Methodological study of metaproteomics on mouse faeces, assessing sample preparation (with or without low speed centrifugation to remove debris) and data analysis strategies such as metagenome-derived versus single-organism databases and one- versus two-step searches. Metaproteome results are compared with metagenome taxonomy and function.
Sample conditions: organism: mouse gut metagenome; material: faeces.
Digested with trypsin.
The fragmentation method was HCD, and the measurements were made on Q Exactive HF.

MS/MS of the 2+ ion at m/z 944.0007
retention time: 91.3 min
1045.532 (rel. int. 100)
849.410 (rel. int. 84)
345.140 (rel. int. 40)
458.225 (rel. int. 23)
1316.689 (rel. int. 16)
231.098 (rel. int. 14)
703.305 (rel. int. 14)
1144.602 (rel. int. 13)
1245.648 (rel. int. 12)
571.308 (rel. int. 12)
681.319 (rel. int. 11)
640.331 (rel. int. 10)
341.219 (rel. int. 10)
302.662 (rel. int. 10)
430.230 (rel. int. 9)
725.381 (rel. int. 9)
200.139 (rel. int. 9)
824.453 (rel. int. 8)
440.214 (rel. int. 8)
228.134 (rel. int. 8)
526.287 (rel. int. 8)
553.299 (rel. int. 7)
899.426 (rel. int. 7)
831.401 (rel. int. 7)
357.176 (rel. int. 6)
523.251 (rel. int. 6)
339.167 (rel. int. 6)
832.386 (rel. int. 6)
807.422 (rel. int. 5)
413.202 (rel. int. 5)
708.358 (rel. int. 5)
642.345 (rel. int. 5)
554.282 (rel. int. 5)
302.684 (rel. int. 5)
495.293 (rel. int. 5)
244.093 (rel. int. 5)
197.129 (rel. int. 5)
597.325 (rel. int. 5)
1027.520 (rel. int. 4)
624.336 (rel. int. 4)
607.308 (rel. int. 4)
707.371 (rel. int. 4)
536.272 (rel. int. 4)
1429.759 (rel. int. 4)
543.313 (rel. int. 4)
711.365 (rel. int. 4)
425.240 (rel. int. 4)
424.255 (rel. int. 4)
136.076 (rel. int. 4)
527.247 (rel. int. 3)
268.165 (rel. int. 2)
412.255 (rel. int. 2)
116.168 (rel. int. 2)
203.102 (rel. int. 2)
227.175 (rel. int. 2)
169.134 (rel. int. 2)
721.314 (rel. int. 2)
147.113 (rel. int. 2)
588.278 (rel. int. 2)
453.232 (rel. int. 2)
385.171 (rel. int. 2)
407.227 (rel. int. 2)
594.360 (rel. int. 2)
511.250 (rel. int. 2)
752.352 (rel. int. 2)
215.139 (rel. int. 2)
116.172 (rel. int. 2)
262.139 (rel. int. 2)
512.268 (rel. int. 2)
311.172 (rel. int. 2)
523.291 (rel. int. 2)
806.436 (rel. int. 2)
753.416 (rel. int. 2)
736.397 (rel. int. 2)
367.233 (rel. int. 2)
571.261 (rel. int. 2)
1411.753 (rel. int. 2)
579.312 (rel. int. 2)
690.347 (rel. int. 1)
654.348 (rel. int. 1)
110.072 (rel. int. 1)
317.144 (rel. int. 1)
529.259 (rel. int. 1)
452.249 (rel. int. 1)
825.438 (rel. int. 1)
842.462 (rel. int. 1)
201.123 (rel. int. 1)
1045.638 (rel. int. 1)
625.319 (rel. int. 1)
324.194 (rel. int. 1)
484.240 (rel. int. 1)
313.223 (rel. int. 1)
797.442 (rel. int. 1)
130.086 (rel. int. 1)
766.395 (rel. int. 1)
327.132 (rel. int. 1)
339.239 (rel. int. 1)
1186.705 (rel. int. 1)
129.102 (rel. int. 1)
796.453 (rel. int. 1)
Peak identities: 147.113: y1, 262.139: y2, 523.251: y4, 681.319: y6, 752.352: y7, 849.410: y8, 1045.532: y10, 1144.602: y11, 1245.648: y12, 1316.689: y13, 1429.759: y14, 231.098: b2, 345.140: b3, 458.225: b4, 571.308: b5, 642.345: b6, 842.462: b8, 129.102: y1-H2O, 130.086: y1-NH3, 831.401: y8-H2O, 832.386: y8-NH3, 1027.520: y10-H2O, 1411.753: y14-H2O, 327.132: b3-H2O, 440.214: b4-H2O, 553.299: b5-H2O, 554.282: b5-NH3, 624.336: b6-H2O, 625.319: b6-NH3, 725.381: b7-H2O, 824.453: b8-H2O, 825.438: b8-NH3, 203.102: a2, 317.144: a3, 430.230: a4, 543.313: a5, 169.134: internal-VP-CO, 197.129: internal-VP, 200.139: internal-NL-CO, 201.123: internal-TV, 227.175: internal-LL, 228.134: internal-NL, 244.093: internal-EN, 268.165: internal-VPA, 339.167: internal-ENL-H2O, 341.219: internal-NLL, 357.176: internal-ENL, 412.255: internal-NLLA, 523.291: internal-PVPAGT, 588.278: internal-PAGTNF
Proposed peptides:
  TENLLATVPVPAGTNFDK (prob. 0.99)
Monoisotopic mass: 1885.9785 Da
Share of listed intensity explained: 76%
Cleavages seen: 13 of 17
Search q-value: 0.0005
Observed mass: 1885.987 Da
Order taken from the database: T1-E2, P9-V10, G13-T14, N15-F16